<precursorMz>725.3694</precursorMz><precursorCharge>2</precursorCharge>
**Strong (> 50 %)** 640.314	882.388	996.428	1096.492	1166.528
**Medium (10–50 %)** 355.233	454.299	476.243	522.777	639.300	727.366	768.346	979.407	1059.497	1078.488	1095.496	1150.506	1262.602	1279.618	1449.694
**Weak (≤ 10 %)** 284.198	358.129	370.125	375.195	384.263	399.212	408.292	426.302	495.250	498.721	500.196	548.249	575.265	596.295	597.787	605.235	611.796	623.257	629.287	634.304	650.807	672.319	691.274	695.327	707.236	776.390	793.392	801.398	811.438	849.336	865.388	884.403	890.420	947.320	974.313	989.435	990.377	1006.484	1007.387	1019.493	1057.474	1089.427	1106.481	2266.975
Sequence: AVLAVNNEYTNNK
Reliability: 99%
Modifications: none | Molecular formula: C62H100N18O22 | Calculated mass: 1448.7260 Da | Precursor error: -1.2 ppm | Explained intensity: 53% | Bond coverage: 9 of 12 | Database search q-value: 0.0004 | Neutral mass: 1448.724 Da
Marked peaks: 284.20 b_3, 355.23 b_4, 375.20 y_3, 426.30 a_5, 454.30 b_5, 476.24 y_4, 498.72 y_8(2+), 548.25 y_9(2+), 575.27 y_10-NH3(2+), 639.30 y_5, 640.31 y_11(2+), 768.35 y_6, 882.39 y_7, 979.41 y_8-NH3, 996.43 y_8, 1078.49 y_9-NH3, 1095.50 y_9, 1166.53 y_10, 1262.60 y_11-NH3, 1279.62 y_11

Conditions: Digested with trypsin. MS instrument: timsTOF Pro.